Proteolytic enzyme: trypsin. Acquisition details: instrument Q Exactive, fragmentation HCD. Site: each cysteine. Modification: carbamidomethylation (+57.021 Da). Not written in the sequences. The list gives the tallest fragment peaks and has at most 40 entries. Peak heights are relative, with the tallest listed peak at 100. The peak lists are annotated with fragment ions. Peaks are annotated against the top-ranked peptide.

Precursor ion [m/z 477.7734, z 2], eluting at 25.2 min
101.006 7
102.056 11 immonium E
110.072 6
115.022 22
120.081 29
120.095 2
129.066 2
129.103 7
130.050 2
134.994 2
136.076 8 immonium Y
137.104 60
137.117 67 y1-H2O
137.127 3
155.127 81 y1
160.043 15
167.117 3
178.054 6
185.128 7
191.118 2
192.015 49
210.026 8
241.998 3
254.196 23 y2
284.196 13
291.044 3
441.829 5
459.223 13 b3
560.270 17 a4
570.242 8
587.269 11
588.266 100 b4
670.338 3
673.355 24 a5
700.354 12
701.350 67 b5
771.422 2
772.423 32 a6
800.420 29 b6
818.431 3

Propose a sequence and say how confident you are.
  R[Label:13C(6)15N(4)]YEEIVK[Label:13C(6)15N(2)] - 98%